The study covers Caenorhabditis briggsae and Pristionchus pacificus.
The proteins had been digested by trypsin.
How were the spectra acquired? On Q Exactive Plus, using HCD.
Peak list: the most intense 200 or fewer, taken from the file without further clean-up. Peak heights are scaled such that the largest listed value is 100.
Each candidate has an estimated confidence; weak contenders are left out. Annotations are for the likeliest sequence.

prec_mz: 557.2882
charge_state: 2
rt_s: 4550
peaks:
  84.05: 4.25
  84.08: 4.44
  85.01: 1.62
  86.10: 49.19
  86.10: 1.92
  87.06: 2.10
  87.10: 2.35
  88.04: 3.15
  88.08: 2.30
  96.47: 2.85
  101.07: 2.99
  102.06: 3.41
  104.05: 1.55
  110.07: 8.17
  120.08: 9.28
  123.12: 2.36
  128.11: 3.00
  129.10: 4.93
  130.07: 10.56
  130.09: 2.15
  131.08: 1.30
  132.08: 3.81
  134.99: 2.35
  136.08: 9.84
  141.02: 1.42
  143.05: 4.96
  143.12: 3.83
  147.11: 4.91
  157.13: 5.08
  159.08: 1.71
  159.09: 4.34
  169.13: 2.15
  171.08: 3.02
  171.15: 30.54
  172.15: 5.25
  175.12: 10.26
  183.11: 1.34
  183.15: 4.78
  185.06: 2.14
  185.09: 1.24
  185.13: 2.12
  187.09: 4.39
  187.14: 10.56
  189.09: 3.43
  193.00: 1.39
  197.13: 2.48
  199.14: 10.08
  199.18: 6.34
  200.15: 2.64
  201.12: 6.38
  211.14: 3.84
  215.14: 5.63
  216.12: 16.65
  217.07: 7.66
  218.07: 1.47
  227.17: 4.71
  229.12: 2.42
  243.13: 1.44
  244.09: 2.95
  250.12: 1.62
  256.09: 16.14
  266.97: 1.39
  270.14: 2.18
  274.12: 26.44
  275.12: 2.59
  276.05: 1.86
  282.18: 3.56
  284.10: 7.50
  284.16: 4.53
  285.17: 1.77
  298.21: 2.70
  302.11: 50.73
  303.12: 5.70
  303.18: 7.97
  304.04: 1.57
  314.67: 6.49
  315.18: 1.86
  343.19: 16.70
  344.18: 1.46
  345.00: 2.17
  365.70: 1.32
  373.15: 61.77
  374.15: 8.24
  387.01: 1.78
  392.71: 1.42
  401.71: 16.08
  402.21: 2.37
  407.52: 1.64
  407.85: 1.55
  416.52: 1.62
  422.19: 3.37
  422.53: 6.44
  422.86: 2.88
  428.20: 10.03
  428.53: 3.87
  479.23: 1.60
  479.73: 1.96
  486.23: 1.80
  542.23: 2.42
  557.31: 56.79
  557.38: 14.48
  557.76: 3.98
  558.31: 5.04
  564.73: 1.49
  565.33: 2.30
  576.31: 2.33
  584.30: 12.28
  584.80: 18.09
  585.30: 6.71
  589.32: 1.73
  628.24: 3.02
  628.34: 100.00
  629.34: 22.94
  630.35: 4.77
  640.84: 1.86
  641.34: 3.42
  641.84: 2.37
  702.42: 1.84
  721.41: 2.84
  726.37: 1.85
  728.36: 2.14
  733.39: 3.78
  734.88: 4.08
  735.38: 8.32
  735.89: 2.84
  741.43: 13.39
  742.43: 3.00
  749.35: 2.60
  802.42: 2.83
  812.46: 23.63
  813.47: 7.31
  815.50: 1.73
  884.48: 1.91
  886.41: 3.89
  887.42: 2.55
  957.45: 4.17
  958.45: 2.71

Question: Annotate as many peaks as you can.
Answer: 175.12 y1, 303.18 y2, 628.34 y5, 314.67 y5++, 741.43 y6, 812.46 y7, 302.11 b2, 373.15 b3, 486.23 b4, 285.17 y2-H2O, 284.10 b2-H2O, 88.04 a1, 274.12 a2, 157.13 int AI-CO, 169.13 int PV-CO, 183.15 int IP-CO, 185.13 int AI, 197.13 int PV, 201.12 int VE-CO, 211.14 int IP, 229.12 int VE, 282.18 int AIP, 84.05 Imm-E-H2O, 86.10 Imm-L/I, 101.07 Imm-Q, 102.06 Imm-E, 159.09 Imm-W, 87.10 Imm-L/I isotope, 275.12 a2 isotope, 303.12 b2 isotope, 315.18 y5++ isotope, 374.15 b3 isotope, 629.34 y5 isotope, 630.35 y5 2nd isotope, 742.43 y6 isotope, 813.47 y7 isotope

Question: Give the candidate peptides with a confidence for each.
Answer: DWAIPVEQR
Confidence: 95%
Alternatives: nothing close

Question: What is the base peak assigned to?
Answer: Ion y5 is the peak at m/z 628.34: the last 5 residues (PVEQR), charge 1+.

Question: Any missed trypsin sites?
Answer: None were missed.

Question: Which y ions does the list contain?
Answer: y1, y2, y5, y6 and y7.